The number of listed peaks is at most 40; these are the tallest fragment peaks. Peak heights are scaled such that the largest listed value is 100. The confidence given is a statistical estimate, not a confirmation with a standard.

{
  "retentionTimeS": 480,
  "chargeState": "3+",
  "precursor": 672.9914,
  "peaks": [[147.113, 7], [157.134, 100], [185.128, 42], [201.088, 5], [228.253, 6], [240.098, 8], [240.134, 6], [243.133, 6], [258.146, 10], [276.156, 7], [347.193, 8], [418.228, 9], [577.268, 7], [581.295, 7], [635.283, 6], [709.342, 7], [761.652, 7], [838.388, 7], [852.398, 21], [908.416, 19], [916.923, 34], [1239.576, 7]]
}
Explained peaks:
147.113	y(1) +K
276.156	y(2) +E
347.193	y(3) +A
418.228	y(4) +A
581.295	y(5) +Y
709.342	y(6) +Q
838.388	y(7) +E
852.398	y(15) 2+
916.923	y(16) 2+ +E
185.128	b(2) +AL
258.146	y(2)-H2O
908.416	y(16)-NH3 2+
157.134	a(2)
201.088	int. EA
243.133	int. LE
Matches:
1. ALEAEKHNQSAEQYAAEK 99%
Elemental formula: C85H133N25O32 | Theoretical neutral mass: 2015.9548 Da | Precursor mass error: -1.2 ppm | Backbone bonds with an ion: 9 of 17 | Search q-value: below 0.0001 | Source protein: Uncharacterized protein (MXAN_3234, Q1D7E0) | Residues: 61-78 | Organism: Myxococcus xanthus | Measured neutral mass: 2015.952 Da | Order not fixed by the main ion series: A1-L2, A4-A11

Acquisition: Sampled organism(s): Myxococcus xanthus DK 1622. Protease used: trypsin. Acquisition instrument: Q Exactive.